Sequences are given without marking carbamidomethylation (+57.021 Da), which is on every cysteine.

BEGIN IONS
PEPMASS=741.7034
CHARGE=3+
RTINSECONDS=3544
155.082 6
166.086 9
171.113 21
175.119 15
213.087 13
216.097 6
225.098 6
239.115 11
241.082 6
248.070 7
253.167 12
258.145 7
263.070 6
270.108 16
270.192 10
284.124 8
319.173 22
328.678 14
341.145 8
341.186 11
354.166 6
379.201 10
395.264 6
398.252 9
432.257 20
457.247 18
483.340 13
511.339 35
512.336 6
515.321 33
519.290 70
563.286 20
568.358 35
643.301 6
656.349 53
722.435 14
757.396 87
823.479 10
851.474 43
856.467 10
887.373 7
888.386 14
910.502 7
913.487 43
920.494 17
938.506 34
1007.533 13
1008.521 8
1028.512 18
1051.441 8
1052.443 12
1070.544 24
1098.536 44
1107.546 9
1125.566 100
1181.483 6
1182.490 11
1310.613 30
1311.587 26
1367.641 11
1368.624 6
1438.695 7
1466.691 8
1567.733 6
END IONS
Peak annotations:
175.119	y1+ +R
319.173	y3+ +SG
432.257	y4+ +I
519.290	y5+ +S
656.349	y6+ +H
328.678	y6++
757.396	y7+ +T
379.201	y7++
856.467	y8+ +V
913.487	y9+ +G
457.247	y9++
1028.512	y10+ +D
1125.566	y11+ +P
563.286	y11++
643.301	y12++ +C
270.192	b2+ +LR
398.252	b3+ +Q
511.339	b4+ +I
568.358	b5+ +G
722.435	b7+ +PG
851.474	b8+ +E
938.506	b9+ +S
1098.536	b10+ +C
1310.613	b12+ +PD
1367.641	b13+ +G
1107.546	y11-H2O+
253.167	b2-NH3+
920.494	b9-H2O+
483.340	a4+
823.479	a8+
1070.544	a10+
155.082	GP internal
171.113	IG internal
213.087	PD internal
225.098	HS internal
239.115	TH internal
248.070	SC internal
258.145	GVT internal
270.108	PDG internal
284.124	PGE internal
341.145	GPGE internal
ID: LRQIGPGESCPDGVTHSISGR
Estimated confidence: 0.99
Precursor mass error: +1.0 ppm
Intensity explained: 81%
Bonds covered: 17 of 20
Protein match: CUB domain-containing protein 1 (CDCP1, Q9H5V8)
Protein's organism: Homo sapiens
Measured neutral mass: 2222.088 Da
Order taken from the database: L1-R2, P6-G7, S19-G20

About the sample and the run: The sample analysed here came from Homo sapiens. Conditions of this sample: material: cell line; strain: OVCAR5. The proteins underwent trypsin digestion. Fragmentation by HCD.